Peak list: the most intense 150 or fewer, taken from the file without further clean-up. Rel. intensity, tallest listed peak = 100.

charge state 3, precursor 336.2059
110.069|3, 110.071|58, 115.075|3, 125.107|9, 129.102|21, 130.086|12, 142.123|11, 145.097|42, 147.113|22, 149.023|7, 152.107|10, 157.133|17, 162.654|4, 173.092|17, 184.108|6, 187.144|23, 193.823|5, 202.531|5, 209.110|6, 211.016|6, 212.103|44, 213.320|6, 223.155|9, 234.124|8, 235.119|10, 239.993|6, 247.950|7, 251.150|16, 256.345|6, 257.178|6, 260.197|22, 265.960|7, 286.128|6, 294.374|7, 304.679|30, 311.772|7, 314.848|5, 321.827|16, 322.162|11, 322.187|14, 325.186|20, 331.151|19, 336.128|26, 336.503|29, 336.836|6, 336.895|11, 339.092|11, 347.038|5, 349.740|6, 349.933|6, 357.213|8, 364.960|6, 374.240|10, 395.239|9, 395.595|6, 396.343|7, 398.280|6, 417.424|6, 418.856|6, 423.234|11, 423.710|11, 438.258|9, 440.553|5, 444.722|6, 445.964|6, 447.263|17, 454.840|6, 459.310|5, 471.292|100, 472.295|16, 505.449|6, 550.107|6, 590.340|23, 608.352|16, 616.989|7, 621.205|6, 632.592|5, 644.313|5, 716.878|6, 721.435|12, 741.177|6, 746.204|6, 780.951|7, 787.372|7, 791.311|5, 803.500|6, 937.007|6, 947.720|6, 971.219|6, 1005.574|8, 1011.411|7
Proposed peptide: LTALHPNIK
Probability correct: 99%
Modified residues: none
Elemental formula: C46H79N13O12
Theoretical neutral mass: 1005.5971 Da
Intensity explained: 39%
Bonds covered: 7 of 8
Precursor neutral mass: 1005.596 Da
Stretches of unproven order: T2-A3
Fragment annotation: 110.071 imm. H | 129.102 y1-H2O | 130.086 y1-NH3 | 147.113 y1 | 187.144 a2 | 260.197 y2 | 304.679 y5 2+ | 322.187 int. ALH | 325.186 int. PNI | 357.213 y3-NH3 | 374.240 y3 | 423.234 int. TALH | 438.258 y8-H2O 2+ | 447.263 y8 2+ | 471.292 y4 | 472.295 y4 iso1 | 608.352 y5 | 721.435 y6

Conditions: The sample was taken from Chlamydomonas reinhardtii. The sample: material: soluble secretome of mating gametes; extract: SDS-PAGE gel slice, tryptic digest. The protein sample was treated with trypsin for digestion. The spectra were recorded on Orbitrap Fusion.